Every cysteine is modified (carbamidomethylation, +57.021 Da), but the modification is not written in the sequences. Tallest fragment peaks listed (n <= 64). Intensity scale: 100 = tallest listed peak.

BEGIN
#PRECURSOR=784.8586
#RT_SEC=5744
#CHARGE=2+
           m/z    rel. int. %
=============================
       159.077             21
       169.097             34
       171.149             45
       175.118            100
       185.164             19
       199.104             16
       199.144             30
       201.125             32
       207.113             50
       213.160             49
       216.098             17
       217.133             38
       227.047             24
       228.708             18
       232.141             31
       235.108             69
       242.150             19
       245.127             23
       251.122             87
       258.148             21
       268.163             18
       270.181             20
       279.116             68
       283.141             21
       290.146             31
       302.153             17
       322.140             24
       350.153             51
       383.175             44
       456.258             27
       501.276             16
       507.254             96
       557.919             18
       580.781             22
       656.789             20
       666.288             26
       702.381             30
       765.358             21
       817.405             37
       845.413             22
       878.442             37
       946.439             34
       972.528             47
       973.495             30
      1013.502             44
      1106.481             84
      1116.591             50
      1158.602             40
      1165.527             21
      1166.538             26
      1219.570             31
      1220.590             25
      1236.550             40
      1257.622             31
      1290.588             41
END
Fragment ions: 175.118 (y1 +R) | 232.141 (y2 +G) | 702.381 (y6) | 817.405 (y7 +D) | 946.439 (y8 +E) | 1106.481 (y9 +C) | 1219.570 (y10 +L) | 1290.588 (y11 +A) | 279.116 (b2 +MF) | 350.153 (b3 +A) | 251.122 (a2) | 270.181 (int. VIG)
Best candidate: MFALCEDEEVIGR
Confidence in the match: 99%
Chemical formula: C66H105N17O23S2
Precursor mass error: +1.0 ppm
Matched intensity: 31%
Bonds covered: 8 of 12
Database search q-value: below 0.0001
Protein's organism: Cupriavidus metallidurans
Order taken from the database: M1-F2, E8-I11

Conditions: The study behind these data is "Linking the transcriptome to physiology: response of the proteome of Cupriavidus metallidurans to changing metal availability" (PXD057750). The origin of the sample is Cupriavidus metallidurans CH34. Sample conditions: medium: Tris-buffered mineral salt medium with sodium gluconate. Proteins were proteolysed with trypsin. Recorded with HCD fragmentation (instrument: Orbitrap Exploris 480).